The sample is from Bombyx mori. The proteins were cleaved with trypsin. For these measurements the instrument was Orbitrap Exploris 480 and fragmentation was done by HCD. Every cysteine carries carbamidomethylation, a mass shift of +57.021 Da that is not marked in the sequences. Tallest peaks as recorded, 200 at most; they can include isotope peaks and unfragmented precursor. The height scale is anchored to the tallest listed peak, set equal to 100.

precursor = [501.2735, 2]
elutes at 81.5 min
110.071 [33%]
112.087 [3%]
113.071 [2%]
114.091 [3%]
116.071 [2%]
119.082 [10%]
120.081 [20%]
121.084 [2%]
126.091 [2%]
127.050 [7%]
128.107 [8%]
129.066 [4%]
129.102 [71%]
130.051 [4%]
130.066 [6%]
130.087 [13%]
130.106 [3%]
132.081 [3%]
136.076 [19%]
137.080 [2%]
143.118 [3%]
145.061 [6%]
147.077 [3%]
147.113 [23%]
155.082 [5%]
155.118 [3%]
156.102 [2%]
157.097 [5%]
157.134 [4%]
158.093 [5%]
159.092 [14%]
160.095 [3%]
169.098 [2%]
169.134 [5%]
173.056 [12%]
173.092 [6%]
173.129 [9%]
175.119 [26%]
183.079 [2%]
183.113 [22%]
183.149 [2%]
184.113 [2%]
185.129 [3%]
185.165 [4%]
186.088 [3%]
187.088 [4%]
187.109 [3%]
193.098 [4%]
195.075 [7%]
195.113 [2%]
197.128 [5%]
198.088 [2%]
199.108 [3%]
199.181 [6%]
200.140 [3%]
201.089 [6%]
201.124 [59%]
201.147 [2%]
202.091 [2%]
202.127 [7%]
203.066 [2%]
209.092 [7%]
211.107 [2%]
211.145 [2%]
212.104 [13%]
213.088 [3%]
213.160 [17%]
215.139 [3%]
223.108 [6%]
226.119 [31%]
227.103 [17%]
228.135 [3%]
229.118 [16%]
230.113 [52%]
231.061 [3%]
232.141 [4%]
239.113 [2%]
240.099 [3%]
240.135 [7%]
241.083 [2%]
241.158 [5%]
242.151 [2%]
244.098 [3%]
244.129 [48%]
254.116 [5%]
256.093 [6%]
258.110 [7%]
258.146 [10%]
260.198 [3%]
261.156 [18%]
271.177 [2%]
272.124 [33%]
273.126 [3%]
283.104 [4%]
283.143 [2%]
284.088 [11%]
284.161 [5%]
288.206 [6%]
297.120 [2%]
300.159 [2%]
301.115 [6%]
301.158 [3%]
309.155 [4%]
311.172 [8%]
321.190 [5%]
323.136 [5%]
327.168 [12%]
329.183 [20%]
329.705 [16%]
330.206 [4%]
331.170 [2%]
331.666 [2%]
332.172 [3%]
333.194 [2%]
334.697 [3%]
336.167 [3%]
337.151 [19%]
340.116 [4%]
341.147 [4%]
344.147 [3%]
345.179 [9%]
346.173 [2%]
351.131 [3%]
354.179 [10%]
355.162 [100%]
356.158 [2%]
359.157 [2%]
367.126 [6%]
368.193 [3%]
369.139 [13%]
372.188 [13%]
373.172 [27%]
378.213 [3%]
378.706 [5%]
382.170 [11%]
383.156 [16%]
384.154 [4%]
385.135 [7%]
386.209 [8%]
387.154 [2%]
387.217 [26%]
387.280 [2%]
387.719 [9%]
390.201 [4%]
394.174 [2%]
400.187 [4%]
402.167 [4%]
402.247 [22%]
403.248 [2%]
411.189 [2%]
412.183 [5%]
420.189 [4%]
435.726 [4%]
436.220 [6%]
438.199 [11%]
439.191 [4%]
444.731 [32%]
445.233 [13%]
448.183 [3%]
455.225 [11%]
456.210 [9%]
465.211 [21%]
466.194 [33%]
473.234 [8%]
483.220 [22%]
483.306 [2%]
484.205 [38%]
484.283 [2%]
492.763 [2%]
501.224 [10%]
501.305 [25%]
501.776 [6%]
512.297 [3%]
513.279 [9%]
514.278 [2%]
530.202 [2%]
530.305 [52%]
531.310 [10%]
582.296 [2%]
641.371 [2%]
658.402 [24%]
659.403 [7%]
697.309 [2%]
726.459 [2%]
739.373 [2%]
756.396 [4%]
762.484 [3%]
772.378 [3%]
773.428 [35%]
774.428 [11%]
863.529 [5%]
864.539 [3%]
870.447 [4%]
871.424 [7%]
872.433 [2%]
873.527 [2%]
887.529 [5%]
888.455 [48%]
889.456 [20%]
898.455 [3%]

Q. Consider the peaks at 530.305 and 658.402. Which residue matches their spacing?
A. It works out to 128.097, which fits lysine (K) (residue mass 128.095).

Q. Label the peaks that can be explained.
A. 175.119 is y1 +R | 288.206 is y2 +L | 402.247 is y3 +N | 530.305 is y4 +Q | 658.402 is y5 +K | 329.705 is y5^2 | 773.428 is y6 +D | 387.217 is y6^2 | 888.455 is y7 +D | 444.731 is y7^2 | 229.118 is b2 +ID | 344.147 is b3 +D | 158.093 is y1-NH3 | 271.177 is y2-NH3 | 512.297 is y4-H2O | 513.279 is y4-NH3 | 641.371 is y5-NH3 | 321.190 is y5-NH3^2 | 756.396 is y6-NH3 | 378.213 is y6-H2O^2 | 378.706 is y6-NH3^2 | 870.447 is y7-H2O | 871.424 is y7-NH3 | 435.726 is y7-H2O^2 | 436.220 is y7-NH3^2 | 211.107 is b2-H2O | 201.124 is a2 | 492.763 is precursor-NH3^2 | 359.157 is internal DDK | 372.188 is internal DKQ | 112.087 is imm R-NH3 | 202.127 is a2 13C | 330.206 is y5^2 13C | 387.719 is y6^2 13C | 403.248 is y3 13C | 445.233 is y7^2 13C | 514.278 is y4-NH3 13C | 531.310 is y4 13C | 659.403 is y5 13C | 774.428 is y6 13C | 872.433 is y7-NH3 13C | 889.456 is y7 13C

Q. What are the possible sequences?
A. IDDKQNLR
Reliability: 99%

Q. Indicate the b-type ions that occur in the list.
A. b2 and b3.

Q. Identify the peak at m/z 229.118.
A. m/z 229.118 is labelled b2, which refers to the first 2 residues (ID), charge 1+.